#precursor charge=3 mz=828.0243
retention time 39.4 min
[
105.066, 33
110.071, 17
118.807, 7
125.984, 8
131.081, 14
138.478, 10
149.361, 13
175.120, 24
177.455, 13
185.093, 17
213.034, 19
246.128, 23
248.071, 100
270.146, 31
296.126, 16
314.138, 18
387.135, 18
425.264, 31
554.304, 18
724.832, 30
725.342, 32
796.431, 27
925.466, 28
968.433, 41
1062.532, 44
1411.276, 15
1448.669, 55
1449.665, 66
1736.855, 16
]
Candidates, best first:
* SC[Carbamidomethyl]IGEPSESSPC[Carbamidomethyl]EHEELEHLR, 90%
Calculated monoisotopic mass: 2481.0537 Da
Mass error: -1.0 ppm
Protein: Complement component C7 (C7, A0A6J2E426)
Residues: 534-554
Taxon: Zalophus californianus
Precursor neutral mass: 2481.051 Da
Order not fixed by the main ion series: S1-C2, I3-E5, P6-S10, P11-E13, E16-L17, H19-L20
Explained peaks:
[
105.066, 33 ?
110.071, 17 imm. H
118.807, 7 ?
125.984, 8 ?
131.081, 14 ?
138.478, 10 ?
149.361, 13 ?
175.120, 24 y1+
177.455, 13 ?
185.093, 17 PS internal
213.034, 19 ?
246.128, 23 ?
248.071, 100 b2+
270.146, 31 ?
296.126, 16 EPS-H2O internal
314.138, 18 EPS internal
387.135, 18 PC[Carbamidomethyl]E internal
425.264, 31 y3+
554.304, 18 y4+
724.832, 30 y11++
725.342, 32 ?
796.431, 27 y6+
925.466, 28 y7+
968.433, 41 y16++
1062.532, 44 y8+
1411.276, 15 ?
1448.669, 55 y11+
1449.665, 66 y11+ 13C
1736.855, 16 ?
]

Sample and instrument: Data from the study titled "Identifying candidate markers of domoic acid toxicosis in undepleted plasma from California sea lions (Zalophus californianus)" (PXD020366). Sample organism: Zalophus californianus. Recorded for this sample: material: plasma, undepleted. Protease for the digest: trypsin. These spectra were measured on Orbitrap Fusion Lumos.